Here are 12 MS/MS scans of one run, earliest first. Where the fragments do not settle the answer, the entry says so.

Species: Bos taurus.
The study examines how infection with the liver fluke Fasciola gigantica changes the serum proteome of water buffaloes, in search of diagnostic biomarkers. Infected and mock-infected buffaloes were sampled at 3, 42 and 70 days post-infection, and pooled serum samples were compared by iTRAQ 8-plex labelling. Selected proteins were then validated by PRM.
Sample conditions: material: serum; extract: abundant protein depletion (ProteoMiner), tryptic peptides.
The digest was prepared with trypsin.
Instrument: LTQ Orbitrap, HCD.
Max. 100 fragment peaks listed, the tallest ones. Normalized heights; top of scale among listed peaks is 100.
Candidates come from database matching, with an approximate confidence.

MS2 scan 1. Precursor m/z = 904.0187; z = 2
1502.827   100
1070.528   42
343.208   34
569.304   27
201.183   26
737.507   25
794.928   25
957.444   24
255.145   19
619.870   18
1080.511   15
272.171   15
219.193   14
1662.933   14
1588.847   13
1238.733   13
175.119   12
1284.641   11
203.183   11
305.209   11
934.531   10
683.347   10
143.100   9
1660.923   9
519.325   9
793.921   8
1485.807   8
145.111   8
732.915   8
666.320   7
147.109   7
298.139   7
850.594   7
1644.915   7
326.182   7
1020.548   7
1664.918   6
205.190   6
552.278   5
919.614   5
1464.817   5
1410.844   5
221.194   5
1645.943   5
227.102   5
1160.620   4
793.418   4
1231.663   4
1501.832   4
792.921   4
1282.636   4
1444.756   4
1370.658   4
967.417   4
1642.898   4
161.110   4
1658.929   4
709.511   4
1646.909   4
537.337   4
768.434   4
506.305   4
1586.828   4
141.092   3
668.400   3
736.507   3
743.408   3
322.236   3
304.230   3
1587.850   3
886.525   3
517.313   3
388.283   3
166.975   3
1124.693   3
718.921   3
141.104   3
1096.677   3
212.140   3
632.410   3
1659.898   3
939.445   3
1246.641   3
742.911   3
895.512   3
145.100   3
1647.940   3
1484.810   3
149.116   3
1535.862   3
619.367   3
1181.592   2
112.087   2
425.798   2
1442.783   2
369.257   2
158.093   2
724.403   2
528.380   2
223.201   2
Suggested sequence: unassigned

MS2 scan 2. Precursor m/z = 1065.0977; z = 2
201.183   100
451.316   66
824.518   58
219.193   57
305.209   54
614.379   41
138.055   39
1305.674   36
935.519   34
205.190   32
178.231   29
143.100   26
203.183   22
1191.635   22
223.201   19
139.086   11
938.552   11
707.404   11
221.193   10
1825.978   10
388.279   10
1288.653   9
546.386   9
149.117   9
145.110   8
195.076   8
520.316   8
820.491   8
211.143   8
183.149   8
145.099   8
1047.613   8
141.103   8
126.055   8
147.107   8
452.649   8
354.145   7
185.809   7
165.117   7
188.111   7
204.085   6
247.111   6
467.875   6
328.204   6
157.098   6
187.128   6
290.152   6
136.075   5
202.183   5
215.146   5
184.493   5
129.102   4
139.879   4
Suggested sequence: K[+304.2054]IC[+58.0055]LDQQNPLYK[+304.2054]
Posterior probability: 80%
Runners-up: [+304.2054]-KIC[+58.0055]LDQQNPLYK[+304.2054] - 5%
Too few site-determining ions to place the modification firmly.
Annotation (first sequence):
136.075,imm Y
305.209,whole tag
451.316,y1
546.386,b2
614.379,y2
707.404,b3
820.491,b4
824.518,y4
935.519,b5
938.552,y5
1191.635,b7
1288.653,b8-NH3
1305.674,b8

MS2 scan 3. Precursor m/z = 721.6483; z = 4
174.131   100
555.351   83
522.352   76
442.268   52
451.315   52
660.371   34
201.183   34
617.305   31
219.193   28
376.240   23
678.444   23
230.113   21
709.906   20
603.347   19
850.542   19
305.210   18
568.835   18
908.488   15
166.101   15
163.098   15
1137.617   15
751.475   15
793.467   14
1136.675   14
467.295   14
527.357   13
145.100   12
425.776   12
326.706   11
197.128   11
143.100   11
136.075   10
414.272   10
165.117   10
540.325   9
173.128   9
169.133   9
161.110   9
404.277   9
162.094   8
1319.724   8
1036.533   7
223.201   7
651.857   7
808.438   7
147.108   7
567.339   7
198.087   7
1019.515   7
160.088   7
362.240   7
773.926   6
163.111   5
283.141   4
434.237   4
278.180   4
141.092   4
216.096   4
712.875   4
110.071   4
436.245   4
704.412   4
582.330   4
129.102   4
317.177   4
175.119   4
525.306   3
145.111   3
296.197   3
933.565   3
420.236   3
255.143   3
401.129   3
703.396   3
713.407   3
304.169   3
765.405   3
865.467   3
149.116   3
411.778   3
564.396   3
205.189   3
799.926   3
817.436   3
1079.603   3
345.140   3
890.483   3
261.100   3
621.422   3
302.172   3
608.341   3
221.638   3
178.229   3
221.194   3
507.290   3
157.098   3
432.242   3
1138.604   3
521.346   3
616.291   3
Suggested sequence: [+304.2054]-HIPVVTQGS[-18.0106]NVQSLTQDDGVAK[+304.2054]
Posterior probability: 90%
Chemical formula: C111[13C]14H207N35[15N]2O40
Share of listed intensity explained: 62%
Species: Bos taurus
Annotation:
110.071,imm H
129.102,int(GV-CO)
157.098,int(GV)
169.133,int(PV-CO)
197.128,int(PV)
198.087,int(QS-H2O)
216.096,int(QS)
221.638,b1++
230.113,int(TQ)
278.180,b2++
296.197,int(PVV)
302.172,int(SLT)
305.210,whole tag
326.706,b3++
345.140,int(TQD)
376.240,b4++
414.272,a1
425.776,b5++
442.268,b1
451.315,y1
467.295,b6-H2O++
522.352,y2
527.357,a2
540.325,b7++
555.351,b2
568.835,b8++
603.347,b9++
621.422,y3
651.857,b10-NH3++
660.371,b10++
678.444,y4
709.906,b11++
751.475,b4
765.405,b12-NH3++
773.926,b12++
793.467,y5
808.438,b13-H2O++
817.436,b13++
850.542,b5
865.467,b14-NH3++
890.483,y6-H2O
908.488,y6
933.565,b6-H2O
1019.515,y7-NH3
1036.533,y7
1136.675,b8
1137.617,y8
1319.724,b10

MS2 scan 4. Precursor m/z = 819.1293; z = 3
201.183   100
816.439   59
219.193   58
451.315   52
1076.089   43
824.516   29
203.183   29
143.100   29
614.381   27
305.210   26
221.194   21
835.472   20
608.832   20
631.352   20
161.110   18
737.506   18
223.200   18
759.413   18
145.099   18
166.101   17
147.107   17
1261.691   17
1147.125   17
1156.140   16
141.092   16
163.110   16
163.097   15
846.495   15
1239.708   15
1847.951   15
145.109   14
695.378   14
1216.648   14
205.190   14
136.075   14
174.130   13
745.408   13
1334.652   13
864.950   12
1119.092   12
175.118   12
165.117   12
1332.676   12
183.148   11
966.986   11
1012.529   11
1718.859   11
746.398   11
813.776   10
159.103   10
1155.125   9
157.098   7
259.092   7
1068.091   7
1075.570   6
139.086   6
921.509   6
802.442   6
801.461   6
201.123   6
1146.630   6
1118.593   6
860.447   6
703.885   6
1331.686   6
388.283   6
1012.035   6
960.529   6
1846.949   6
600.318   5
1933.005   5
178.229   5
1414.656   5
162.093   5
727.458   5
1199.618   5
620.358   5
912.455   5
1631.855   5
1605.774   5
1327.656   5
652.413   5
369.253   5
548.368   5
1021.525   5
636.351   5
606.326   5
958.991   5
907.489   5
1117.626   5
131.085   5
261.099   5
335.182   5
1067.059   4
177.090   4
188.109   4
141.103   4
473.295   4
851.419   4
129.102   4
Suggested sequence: none found

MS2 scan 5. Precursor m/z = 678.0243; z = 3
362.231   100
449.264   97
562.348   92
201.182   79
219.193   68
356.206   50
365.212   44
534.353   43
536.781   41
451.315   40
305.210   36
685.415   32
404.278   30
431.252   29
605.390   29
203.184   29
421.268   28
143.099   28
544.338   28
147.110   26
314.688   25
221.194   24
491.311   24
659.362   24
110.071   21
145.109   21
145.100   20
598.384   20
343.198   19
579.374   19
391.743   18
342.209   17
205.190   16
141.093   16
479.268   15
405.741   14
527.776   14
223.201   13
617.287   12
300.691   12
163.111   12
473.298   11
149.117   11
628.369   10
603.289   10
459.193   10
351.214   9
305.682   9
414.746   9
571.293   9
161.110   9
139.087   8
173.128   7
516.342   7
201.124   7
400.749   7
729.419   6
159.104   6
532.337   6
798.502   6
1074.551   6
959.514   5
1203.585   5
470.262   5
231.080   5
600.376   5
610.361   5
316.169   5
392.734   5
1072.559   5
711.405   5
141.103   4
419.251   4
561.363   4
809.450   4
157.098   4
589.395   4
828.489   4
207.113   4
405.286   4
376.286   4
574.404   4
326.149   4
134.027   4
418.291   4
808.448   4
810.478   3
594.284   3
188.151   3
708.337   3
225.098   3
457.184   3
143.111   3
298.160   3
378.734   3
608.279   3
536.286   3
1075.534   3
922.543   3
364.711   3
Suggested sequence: [+304.2054]-VSHTVEDC[+58.0055]LSFK[+304.2054] isolated at M+1
Posterior probability: 90%
Species: Bos taurus
Annotation:
110.071,imm H
305.210,whole tag
305.682,b3-H2O++
314.688,b3++
356.206,b4-H2O++
365.212,b4++
376.286,a1
404.278,b1
405.741,b5-H2O++
414.746,b5++
451.315,y1
470.262,b6-H2O++
473.298,b2-H2O
479.268,b6++
491.311,b2
527.776,b7-H2O++
536.781,b7++
598.384,y2
600.376,a3
608.279,b8-H2O++
610.361,b3-H2O
617.287,b8++
628.369,b3
685.415,y3
708.337,b10-H2O++
711.405,b4-H2O
729.419,b4
798.502,y4
810.478,b5-H2O
828.489,b5
959.514,y5
1072.559,b7
1074.551,y6
1203.585,y7

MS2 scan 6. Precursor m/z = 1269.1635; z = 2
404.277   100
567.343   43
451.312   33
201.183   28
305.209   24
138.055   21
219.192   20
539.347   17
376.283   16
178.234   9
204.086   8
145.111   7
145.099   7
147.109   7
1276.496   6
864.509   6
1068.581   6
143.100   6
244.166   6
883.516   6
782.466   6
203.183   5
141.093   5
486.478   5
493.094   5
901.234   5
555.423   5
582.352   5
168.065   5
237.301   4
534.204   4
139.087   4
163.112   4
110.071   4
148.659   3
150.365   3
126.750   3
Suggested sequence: [+304.2054]-VYPTVN[+0.9840]C[+58.0055]QSLGQTSLMK[+304.2054] isolated at M+1
Posterior probability: 40%
Runners-up: [+304.2054]-VYPTVNC[+58.0055]Q[+0.9840]SLGQTSLMK[+304.2054] isolated at M+1 - 25%; [+304.2054]-VYPTVNC[+58.0055]QSLGQTSLMK[+304.2054] isolated at M+2 - 15%; other - 20%
A deamidated peptide is hard to tell from a heavier isotope of the unmodified one.
Annotation (first sequence):
305.209,whole tag
376.283,a1
404.277,b1
451.312,y1
539.347,a2
567.343,b2
582.352,y2
782.466,y4
864.509,b5
883.516,y5
1068.581,y7

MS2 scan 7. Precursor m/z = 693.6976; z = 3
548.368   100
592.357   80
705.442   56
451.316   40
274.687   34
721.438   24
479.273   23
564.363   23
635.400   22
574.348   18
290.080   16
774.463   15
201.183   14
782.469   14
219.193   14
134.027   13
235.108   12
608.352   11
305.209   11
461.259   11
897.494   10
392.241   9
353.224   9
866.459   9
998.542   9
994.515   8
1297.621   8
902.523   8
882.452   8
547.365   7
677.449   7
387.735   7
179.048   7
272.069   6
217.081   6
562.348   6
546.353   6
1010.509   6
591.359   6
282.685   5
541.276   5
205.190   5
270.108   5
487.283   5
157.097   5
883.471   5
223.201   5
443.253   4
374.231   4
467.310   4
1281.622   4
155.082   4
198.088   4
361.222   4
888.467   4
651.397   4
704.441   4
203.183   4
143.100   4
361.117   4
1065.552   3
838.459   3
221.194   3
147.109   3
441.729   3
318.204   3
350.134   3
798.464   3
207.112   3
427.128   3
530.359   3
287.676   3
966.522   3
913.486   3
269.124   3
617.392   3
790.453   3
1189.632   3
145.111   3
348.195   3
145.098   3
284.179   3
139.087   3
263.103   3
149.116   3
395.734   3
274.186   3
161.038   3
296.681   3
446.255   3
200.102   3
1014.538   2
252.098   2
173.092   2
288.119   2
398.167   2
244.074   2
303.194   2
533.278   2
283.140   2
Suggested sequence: unassigned

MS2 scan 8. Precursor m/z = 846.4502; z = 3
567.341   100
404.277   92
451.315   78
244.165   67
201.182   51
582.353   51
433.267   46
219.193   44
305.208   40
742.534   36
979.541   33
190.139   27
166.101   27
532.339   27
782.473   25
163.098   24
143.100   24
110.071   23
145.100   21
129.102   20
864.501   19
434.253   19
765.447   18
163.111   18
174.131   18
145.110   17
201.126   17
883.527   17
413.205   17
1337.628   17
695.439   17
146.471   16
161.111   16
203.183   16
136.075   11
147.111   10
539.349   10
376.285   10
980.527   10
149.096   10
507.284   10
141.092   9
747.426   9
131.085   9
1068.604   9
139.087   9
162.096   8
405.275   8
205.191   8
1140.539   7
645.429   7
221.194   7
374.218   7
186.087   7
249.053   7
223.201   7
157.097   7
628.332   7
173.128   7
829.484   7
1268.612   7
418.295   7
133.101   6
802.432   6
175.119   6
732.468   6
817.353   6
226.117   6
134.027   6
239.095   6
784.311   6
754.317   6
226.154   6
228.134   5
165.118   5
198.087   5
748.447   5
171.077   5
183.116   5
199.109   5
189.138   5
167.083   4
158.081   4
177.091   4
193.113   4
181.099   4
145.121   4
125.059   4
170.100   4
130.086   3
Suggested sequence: [+304.2054]-VYPTVN[+0.9840]C[+58.0055]QSLGQTSLMK[+304.2054] isolated at M+1
Posterior probability: 90%
Species: Bos taurus
Annotation:
136.075,imm Y
305.208,whole tag
376.285,a1
404.277,b1
433.267,y5-H2O++
451.315,y1
539.349,a2
567.341,b2
582.353,y2
695.439,y3
747.426,b4-H2O
765.447,b4
782.473,y4
864.501,b5
883.527,y5
979.541,b6
1068.604,y7
1140.539,b7
1268.612,b8
1337.628,b9-H2O

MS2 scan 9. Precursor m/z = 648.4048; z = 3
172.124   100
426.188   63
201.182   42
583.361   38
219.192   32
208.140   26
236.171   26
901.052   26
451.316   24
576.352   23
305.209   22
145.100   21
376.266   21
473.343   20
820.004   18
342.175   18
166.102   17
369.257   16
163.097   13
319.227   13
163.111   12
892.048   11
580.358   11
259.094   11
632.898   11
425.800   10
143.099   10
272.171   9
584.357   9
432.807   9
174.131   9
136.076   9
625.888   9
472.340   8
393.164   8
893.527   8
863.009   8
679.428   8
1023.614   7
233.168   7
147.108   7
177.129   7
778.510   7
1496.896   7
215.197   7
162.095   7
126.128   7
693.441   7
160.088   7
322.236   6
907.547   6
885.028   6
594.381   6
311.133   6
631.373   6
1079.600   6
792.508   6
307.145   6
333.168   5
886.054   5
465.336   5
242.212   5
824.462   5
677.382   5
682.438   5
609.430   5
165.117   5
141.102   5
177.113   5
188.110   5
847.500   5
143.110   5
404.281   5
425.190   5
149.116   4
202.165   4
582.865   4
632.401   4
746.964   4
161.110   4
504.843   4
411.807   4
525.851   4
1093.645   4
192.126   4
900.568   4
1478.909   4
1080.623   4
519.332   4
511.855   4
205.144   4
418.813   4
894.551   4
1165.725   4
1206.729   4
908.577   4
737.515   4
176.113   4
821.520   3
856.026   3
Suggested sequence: not identified

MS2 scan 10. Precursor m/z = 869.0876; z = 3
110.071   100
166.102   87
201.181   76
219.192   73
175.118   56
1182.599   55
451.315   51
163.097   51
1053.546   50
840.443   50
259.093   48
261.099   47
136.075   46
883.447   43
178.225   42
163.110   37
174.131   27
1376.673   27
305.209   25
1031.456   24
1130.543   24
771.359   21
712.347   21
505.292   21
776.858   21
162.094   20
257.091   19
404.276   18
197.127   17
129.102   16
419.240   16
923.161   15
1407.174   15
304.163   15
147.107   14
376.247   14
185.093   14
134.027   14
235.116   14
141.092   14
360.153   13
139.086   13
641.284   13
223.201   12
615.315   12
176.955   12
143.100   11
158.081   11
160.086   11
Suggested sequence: [+304.2054]-GE[+14.0157]TYTC[+58.0055]VVGHEALPHMVTER
Posterior probability: 35%
Runners-up: other - 65%
Annotation:
110.071,imm H
136.075,imm Y
175.118,y1
304.163,y2
419.240,int(ALPH)
505.292,b2
712.347,b10++
776.858,b11++
1031.456,b6
1053.546,y9
1130.543,b7
1182.599,y10
1376.673,y12

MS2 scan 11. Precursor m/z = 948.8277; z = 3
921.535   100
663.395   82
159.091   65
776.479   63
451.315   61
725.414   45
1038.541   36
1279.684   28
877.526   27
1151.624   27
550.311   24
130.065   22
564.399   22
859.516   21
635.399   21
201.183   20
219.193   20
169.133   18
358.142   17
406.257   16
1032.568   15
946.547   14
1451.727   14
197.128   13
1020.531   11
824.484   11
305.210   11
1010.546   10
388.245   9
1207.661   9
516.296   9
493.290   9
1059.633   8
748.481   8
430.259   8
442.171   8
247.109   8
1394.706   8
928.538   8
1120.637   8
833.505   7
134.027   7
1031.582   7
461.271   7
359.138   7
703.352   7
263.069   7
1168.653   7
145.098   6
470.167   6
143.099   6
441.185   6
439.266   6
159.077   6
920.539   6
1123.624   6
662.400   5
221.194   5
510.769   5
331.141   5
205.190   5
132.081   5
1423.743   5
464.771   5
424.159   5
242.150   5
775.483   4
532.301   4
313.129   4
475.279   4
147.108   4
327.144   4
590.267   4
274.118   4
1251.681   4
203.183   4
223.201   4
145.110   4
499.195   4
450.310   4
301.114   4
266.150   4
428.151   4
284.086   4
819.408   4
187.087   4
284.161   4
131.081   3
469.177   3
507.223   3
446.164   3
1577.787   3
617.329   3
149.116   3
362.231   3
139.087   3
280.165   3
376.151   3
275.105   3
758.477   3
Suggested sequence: [+304.2054]-TSGLITC[+58.0055]LQN[+0.9840]GWSAQPVC[+58.0055]IK[+304.2054]
Posterior probability: 90%
Species: Bos taurus
Annotation:
131.081,int(SA-CO)
159.077,int(SA)
159.091,imm W
169.133,int(PV-CO)
197.128,int(PV)
242.150,int(LQ)
247.109,int(C[+58.0055]L-CO)
263.069,int(TC[+58.0055])
274.118,int(WS)
275.105,int(C[+58.0055]L)
301.114,int(QN[+0.9840]G)
305.210,whole tag
313.129,int(GWS-H2O)
331.141,int(GWS)
358.142,int(PVC[+58.0055])
376.151,int(ITC[+58.0055])
406.257,b1
446.164,int(N[+0.9840]GWS)
451.315,y1
461.271,y5++
475.279,b2-H2O
493.290,b2
532.301,b3-H2O
550.311,b3
564.399,y2
635.399,a4
663.395,b4
725.414,y3
748.481,a5
776.479,b5
824.484,y4
859.516,b6-H2O
877.526,b6
921.535,y5
1010.546,a7
1020.531,b7-H2O
1032.568,y6-NH3
1038.541,b7
1120.637,y7
1123.624,a8
1151.624,b8
1207.661,y8
1251.681,a9
1279.684,b9
1394.706,b10
1423.743,a11
1451.727,b11

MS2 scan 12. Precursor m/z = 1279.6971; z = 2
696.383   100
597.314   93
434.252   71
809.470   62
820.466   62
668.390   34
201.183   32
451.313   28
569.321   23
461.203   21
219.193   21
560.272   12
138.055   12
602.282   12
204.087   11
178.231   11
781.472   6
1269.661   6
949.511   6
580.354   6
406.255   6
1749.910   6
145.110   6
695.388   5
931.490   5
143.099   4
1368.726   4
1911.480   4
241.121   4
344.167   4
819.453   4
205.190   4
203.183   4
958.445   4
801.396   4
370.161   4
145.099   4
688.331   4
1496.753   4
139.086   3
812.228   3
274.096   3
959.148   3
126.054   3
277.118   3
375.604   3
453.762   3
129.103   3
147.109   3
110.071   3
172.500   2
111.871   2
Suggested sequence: [+304.2054]-EYVLPSFEVQLEPE[+14.0157]EK[+304.2054]
Posterior probability: 85%
Runners-up: other - 15%
Chemical formula: C104[13C]14H184N24[15N]2O36
Share of listed intensity explained: 75%
Species: Bos taurus
Annotation:
277.118,int(FE)
370.161,int(EPE[+14.0157])
406.255,a1
434.252,b1
451.313,y1
461.203,int(PSFE)
560.272,int(PSFEV)
569.321,a2
580.354,y2
597.314,b2
668.390,a3
696.383,b3
781.472,a4
809.470,b4
820.466,y4
931.490,y5-H2O
949.511,y5
1269.661,b8
1368.726,b9
1749.910,y12